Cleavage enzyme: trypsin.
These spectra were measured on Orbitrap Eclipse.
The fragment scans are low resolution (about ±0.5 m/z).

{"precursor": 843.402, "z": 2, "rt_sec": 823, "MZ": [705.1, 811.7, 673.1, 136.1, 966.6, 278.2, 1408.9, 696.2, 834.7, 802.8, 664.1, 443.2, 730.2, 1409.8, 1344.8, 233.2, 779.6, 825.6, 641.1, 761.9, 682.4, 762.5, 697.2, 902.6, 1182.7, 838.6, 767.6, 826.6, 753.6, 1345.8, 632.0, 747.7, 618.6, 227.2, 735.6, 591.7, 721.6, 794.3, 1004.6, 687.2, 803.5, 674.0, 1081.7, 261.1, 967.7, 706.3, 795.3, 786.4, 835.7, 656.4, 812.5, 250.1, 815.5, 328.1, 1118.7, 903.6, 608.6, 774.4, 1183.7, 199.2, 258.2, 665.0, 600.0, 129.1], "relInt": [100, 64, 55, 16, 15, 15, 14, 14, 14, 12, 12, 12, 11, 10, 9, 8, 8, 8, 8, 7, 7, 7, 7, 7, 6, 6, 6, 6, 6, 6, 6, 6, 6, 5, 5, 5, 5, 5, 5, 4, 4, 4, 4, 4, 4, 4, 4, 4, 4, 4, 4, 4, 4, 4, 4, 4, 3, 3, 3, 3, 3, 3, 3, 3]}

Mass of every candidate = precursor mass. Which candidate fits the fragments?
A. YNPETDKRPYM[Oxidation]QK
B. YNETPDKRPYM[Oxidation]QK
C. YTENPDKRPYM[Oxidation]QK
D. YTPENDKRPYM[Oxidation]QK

Best fit: A

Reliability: 99%
Ions assigned:
682.4  y5
838.6  y6
966.6  y7
1081.7  y8
1182.7  y9
656.4  y10 2+
1408.9  y11
705.1  y11 2+
278.2  b2
1004.6  b8
129.1  y1-H2O
258.2  y2-NH3
696.2  y11-H2O 2+
261.1  b2-NH3
250.1  a2
834.7  p-H2O 2+
967.7  y7 M+1
1183.7  y9 M+1
1409.8  y11 M+1